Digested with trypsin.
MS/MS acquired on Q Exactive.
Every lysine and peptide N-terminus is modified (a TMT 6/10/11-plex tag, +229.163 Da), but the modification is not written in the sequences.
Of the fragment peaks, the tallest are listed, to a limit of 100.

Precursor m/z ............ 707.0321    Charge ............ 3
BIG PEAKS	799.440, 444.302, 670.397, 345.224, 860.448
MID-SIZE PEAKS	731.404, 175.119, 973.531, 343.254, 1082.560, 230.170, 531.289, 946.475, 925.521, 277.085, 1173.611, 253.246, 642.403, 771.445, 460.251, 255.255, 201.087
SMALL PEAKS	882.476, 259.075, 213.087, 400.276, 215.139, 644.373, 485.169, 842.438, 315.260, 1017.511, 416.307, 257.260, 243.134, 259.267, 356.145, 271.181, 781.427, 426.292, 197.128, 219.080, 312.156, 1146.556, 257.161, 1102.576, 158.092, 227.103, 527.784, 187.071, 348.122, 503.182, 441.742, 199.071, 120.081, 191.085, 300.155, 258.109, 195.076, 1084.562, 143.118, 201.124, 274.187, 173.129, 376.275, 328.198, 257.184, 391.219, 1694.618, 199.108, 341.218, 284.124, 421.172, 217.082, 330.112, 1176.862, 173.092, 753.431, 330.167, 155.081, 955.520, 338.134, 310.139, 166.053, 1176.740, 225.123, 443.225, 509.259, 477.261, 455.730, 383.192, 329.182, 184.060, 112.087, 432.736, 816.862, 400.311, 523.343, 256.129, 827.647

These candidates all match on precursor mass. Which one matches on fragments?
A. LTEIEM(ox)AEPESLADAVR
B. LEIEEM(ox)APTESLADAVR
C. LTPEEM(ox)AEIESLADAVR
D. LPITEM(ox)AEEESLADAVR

C, i.e. LTPEEM(ox)AEIESLADAVR. How many b and y ions does each candidate match? 10 for A, 9 for B, 18 for C and 9 for D.

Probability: 99%
Fragment ions: y1 175.119; y2 274.187; y3 345.224; y4 460.251; y5 531.289; y6 644.373; y7 731.404; y8 860.448; y9 973.531; y10 1102.576; y11 1173.611; b1 343.254; b2 444.302; b4 670.397; b5 799.440; b6 946.475; b7 1017.511; b8 1146.556; y1-NH3 158.092; y2-NH3 257.161; y3-NH3 328.198; y4-NH3 443.225; y8-H2O 842.438; y9-H2O 955.520; y10-H2O 1084.562; b2-H2O 426.292; b3-H2O 523.343; b5-H2O 781.427; b6-CH4SO 882.476; b8-CH4SO 1082.560; a1 315.260; a2 416.307; a4 642.403; a5 771.445; internal AE-CO 173.092; internal SL-CO 173.129; internal AD 187.071; internal M(ox)A-CO 191.085; internal ES-H2O 199.071; internal TP 199.108; internal AE 201.087; internal SL 201.124; internal EI-CO 215.139; internal ES 217.082; internal M(ox)A 219.080; internal EI-H2O 225.123; internal PE 227.103; internal EI 243.134; internal ADA 258.109; internal EM(ox)-H2O 259.075; internal EM(ox) 277.085; internal LAD 300.155; internal IES-H2O 312.156; internal EM(ox)A-H2O 330.112; internal IES 330.167; internal PEE-H2O 338.134; internal EM(ox)A 348.122; internal PEE 356.145; internal PEEM(ox) 503.182; imm. R-NH3 112.087; intact tag 230.170